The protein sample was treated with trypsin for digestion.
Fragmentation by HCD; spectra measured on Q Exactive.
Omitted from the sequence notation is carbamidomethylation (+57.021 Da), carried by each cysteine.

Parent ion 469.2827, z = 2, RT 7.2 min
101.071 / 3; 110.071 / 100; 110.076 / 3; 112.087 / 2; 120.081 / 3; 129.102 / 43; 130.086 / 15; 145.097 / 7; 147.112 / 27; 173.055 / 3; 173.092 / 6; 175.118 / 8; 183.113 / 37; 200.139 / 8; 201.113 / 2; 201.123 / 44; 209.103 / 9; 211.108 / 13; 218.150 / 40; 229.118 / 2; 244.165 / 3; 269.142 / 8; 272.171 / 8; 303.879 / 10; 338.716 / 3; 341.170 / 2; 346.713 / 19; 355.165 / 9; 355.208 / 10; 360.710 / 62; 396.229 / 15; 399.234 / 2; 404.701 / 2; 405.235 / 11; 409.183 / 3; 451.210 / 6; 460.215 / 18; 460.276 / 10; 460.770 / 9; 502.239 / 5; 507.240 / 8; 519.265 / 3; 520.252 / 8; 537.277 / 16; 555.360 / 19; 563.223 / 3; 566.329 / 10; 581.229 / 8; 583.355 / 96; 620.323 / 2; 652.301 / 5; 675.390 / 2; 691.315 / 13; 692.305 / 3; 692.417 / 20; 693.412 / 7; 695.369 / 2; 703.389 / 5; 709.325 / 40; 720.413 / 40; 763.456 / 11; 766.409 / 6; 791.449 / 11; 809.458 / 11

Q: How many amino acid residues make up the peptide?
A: Peptide length = 8 residues.

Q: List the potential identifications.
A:
#1 RIEALHAK - probable, 95%

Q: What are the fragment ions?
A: immonium H (110.071); immonium R-17 (112.087); y1-18 (129.102); y1-17 (130.086); y1 (147.112); y2-18 (200.139); y2-17 (201.123); internal HA (209.103); y2 (218.150); y3 (355.208); b6^2+ (360.710); b7^2+ (396.229); b3 (399.234); precursor-18^2+ (460.276); precursor-17^2+ (460.770); a5 (555.360); b5-17 (566.329); b5 (583.355); a6 (692.417); b6-17 (703.389); b6 (720.413); a7 (763.456); b7 (791.449)

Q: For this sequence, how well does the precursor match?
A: The mass error is +0.4 ppm, as the calculated m/z is 469.2825.

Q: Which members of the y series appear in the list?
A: y1, y2 and y3.

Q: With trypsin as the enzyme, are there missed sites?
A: 1, after R1.

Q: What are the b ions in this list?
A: b3, b5, b6 and b7.